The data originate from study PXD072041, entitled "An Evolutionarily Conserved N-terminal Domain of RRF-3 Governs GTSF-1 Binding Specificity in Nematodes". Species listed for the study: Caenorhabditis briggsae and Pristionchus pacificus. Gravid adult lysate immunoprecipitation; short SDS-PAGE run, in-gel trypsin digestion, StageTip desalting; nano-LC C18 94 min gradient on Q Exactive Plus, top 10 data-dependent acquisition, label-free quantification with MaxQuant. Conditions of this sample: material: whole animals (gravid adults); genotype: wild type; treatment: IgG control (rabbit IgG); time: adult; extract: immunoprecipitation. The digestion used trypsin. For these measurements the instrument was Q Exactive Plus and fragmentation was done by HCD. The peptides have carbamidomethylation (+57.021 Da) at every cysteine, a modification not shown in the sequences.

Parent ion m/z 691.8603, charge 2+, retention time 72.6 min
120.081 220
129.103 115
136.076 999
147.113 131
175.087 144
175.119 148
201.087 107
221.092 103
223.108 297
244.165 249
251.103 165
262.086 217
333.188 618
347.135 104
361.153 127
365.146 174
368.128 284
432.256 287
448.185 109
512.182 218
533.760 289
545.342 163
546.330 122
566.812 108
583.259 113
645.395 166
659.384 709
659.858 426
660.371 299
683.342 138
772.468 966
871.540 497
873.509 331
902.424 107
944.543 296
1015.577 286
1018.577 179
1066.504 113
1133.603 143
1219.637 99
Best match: YSNM[+15.9949]VINLVGTR - 99%
Error: +2.6 ppm | Intensity explained: 65% | Bond coverage: 10 of 11 | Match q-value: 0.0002 | Precursor neutral mass: 1381.706 Da | Order not fixed by the main ion series: G10-T11
Fragment matches: 136.076 = imm(Y), 772.468 = y7, 659.384 = y6, 333.188 = y3, 871.540 = y8, 659.858 = p-CH4SO²⁺, 223.108 = a2, 432.256 = y4, 512.182 = b4, 262.086 = NM[+15.9949] internal, 1018.577 = y9, 365.146 = b3, 251.103 = b2, 545.342 = y5, 175.119 = y1, 683.342 = p-NH3²⁺, 361.153 = NM[+15.9949]V internal, 448.185 = b4-CH4SO, 566.812 = y10²⁺, 347.135 = b3-H2O, 1219.637 = y11